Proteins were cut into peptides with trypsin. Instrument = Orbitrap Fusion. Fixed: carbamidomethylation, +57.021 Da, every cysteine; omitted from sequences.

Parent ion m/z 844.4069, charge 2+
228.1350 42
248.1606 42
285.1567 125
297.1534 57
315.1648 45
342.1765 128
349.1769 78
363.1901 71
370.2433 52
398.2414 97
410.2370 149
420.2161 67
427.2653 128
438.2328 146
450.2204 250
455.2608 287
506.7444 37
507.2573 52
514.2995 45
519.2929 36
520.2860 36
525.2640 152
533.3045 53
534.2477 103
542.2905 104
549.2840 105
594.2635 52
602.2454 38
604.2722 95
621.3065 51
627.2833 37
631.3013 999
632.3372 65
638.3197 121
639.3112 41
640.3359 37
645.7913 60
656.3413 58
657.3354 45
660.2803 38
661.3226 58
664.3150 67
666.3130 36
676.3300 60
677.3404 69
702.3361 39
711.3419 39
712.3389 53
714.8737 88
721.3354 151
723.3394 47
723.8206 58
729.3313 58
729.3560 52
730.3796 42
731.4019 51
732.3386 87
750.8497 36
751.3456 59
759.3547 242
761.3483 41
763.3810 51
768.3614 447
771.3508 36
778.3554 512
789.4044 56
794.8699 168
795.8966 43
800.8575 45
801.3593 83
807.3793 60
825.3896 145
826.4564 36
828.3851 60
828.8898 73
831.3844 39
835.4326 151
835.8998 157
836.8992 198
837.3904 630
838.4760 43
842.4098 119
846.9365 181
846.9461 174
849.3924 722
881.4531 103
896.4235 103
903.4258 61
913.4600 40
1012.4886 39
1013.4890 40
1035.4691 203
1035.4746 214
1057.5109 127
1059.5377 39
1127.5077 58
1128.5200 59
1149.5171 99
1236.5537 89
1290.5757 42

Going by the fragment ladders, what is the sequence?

Neutral mass 1686.799 Da (precursor m/z 844.4069, 2+).

The y series is read from the C-terminus and starts from water plus a proton (19.018):
y 349.1769: +330.1591 = an unread stretch
y 420.2161: +71.0392 = A
y 534.2477: +114.0316 = N
y 631.3013: +97.0536 = P
y 768.3614: +137.0601 = H
y 881.4531: +113.0917 = L/I
y 1012.4886: +131.0355 = M
y 1127.5077: +115.0191 = D
y 1290.5757: +163.0680 = Y
Whole peptide (MH+) minus the last y ion: 397.23 = an unread stretch

We read the b series from the N-terminus, starting from a proton (1.007):
b 285.1567: +284.1494 = a gap, perhaps Q + R
b 398.2414: +113.0847 = L/I
b 676.3300: +278.0886 = a gap, perhaps D + Y, or M + M(+15.99)
b 807.3793: +131.0493 = M
b 1057.5109: +250.1316 = a gap, perhaps H + L/I

These singly charged ions give only part of the sequence: <284.1494>LYDMLHPNA<330.1591>. L stands for leucine or isoleucine, which have the same mass.

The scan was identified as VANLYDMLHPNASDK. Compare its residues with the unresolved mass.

Gap 284.1494 -> VAN (284.148)
Gap 330.1591 -> SDK (330.154)
Calculated mass 1686.804 Da; observed 1686.799 Da.

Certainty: confident, 99%
Peak labels: 285.1567 [b3], 349.1769 [y3], 370.2433 [a4], 398.2414 [b4], 420.2161 [y4], 506.7444 [y9++], 534.2477 [y5], 631.3013 [y6], 645.7913 [y11++], 661.3226 [b12-H2O++], 676.3300 [b6], 702.3361 [y12++], 750.8497 [y13-NH3++], 751.3456 [y7-NH3], 759.3547 [y13++], 768.3614 [y7], 771.3508 [b14++], 794.8699 [y14++], 807.3793 [b7], 835.8998 [precursor-NH3++], 881.4531 [y8], 903.4258 [b8-NH3], 1012.4886 [y9], 1013.4890 [y9 M+1], 1057.5109 [b9], 1127.5077 [y10], 1128.5200 [y10 M+1], 1290.5757 [y11]